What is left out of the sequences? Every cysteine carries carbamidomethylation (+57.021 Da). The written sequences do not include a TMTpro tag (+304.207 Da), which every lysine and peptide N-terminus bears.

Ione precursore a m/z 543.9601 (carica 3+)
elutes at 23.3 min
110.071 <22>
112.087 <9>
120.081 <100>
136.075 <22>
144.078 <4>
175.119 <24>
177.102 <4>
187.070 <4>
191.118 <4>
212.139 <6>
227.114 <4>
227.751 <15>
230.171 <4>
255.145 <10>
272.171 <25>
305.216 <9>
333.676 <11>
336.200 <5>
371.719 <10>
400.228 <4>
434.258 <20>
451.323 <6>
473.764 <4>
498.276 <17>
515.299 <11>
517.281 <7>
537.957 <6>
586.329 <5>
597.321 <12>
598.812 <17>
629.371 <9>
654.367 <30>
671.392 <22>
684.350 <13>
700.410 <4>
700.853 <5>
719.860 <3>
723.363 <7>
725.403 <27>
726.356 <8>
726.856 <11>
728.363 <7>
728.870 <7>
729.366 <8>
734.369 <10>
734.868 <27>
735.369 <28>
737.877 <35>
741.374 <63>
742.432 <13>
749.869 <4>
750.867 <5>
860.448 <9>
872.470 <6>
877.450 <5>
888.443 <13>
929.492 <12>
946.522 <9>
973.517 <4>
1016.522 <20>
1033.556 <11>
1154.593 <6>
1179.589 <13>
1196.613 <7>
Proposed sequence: EYSGFAGVSRPR
Confidence: high
Modifications: only the fixed ones
Chemical formula: C66[13C]7H113N19[15N]2O21
Bonds covered: 9 of 11
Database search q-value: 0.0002
Taxon: Homo sapiens
Annotated peaks: 112.087 [Imm-R-17]; 120.081 [Imm-F]; 136.075 [Imm-Y]; 175.119 [y1]; 255.145 [y2-17]; 272.171 [y2]; 305.216 [intact tag]; 336.200 [y6^2]; 371.719 [y7^2]; 400.228 [internal-GVSR]; 434.258 [b1]; 473.764 [y9^2]; 498.276 [y4-17]; 515.299 [y4]; 517.281 [y10^2]; 537.957 [prec-18^3]; 597.321 [b2]; 598.812 [y11^2]; 654.367 [y6-17]; 671.392 [y6]; 684.350 [b3]; 719.860 [b11-17^2]; 723.363 [b4-18]; 725.403 [y7-17]; 741.374 [b4]; 742.432 [y7]; 860.448 [a5]; 872.470 [y8-17]; 888.443 [b5]; 929.492 [y9-17]; 946.522 [y9]; 1016.522 [y10-17]; 1033.556 [y10]; 1179.589 [y11-17]; 1196.613 [y11]

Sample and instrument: The sample analysed here came from Homo sapiens. Recorded for this sample: material: cells. The proteins had been digested by trypsin. Method used for fragmentation: HCD.